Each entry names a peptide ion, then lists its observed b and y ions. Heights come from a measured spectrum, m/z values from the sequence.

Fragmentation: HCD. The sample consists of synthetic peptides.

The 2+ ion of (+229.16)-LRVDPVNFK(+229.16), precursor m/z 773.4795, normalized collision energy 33
'343.254': 30 (b1)
'376.276': 160 (y1)
'499.355': 60 (b2)
'523.344': 70 (y2)
'598.424': 20 (b3)
'602.356': 10 (y8++)
'637.387': 60 (y3)
'713.451': 999 (b4)
'833.508': 769 (y5)
'909.572': 20 (b6)
'948.535': 30 (y6)
'1023.615': 20 (b7)
'1047.604': 20 (y7)
'1170.683': 10 (b8)

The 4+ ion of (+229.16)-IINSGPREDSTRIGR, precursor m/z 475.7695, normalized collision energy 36
'173.116': 10 (y3++)
'175.119': 150 (y1)
'232.140': 200 (y2)
'251.166': 20 (y4++)
'301.690': 40 (y5++)
'343.254': 490 (b1)
'345.206': 999 (y6++)
'396.214': 20 (y10+++)
'402.720': 100 (y7++)
'415.222': 20 (y11+++)
'456.338': 290 (b2)
'467.241': 80 (y8++)
'484.298': 110 (b7++)
'519.284': 20 (b12+++)
'519.941': 70 (y14+++)
'548.819': 20 (b8++)
'570.381': 120 (b3)
'575.986': 20 (b14+++)
'606.333': 190 (b9++)
'649.849': 30 (b10++)
'700.373': 20 (b11++)
'714.435': 10 (b5)
'722.866': 10 (y13++)
'779.408': 20 (y14++)

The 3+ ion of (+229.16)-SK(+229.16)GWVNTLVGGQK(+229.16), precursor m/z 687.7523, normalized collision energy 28
'317.202': 10 (b1)
'337.734': 20 (b2++)
'359.226': 50 (y5++)
'366.244': 10 (b3++)
'376.276': 110 (y1)
'415.768': 10 (y6++)
'459.284': 130 (b4++)
'504.334': 50 (y2)
'508.818': 210 (b5++)
'561.356': 160 (y3)
'565.840': 240 (b6++)
'616.364': 659 (b7++)
'618.377': 799 (y4)
'672.906': 999 (b8++)
'717.446': 460 (y5)
'722.440': 699 (b9++)
'750.951': 160 (b10++)
'779.461': 40 (b11++)
'830.530': 80 (y6)
'843.491': 30 (b12++)
'917.561': 20 (b4)
'931.577': 40 (y7)
'1016.629': 20 (b5)
'1045.620': 50 (y8)
'1130.672': 10 (b6)
'1144.689': 10 (y9)
'1344.804': 10 (b8)

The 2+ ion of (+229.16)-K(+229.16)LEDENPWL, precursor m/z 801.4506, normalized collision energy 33
'318.181': 100 (y2)
'415.234': 240 (y3)
'472.794': 370 (b4++)
'529.277': 10 (y4)
'537.316': 160 (b5++)
'587.428': 50 (b1)
'594.337': 999 (b6++)
'642.864': 529 (b7++)
'700.512': 20 (b2)
'735.903': 140 (b8++)
'829.555': 20 (b3)
'944.582': 70 (b4)
'1073.624': 40 (b5)
'1187.667': 250 (b6)

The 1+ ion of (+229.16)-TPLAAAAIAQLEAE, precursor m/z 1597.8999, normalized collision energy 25
'331.218': 90 (b1)
'541.355': 100 (b3)
'612.392': 200 (b4)
'683.429': 230 (b5)
'754.466': 390 (b6)
'825.503': 619 (b7)
'938.587': 999 (b8)
'1009.624': 659 (b9)
'1137.683': 689 (b10)
'1250.767': 549 (b11)
'1267.689': 200 (y13)
'1379.810': 569 (b12)
'1450.847': 270 (b13)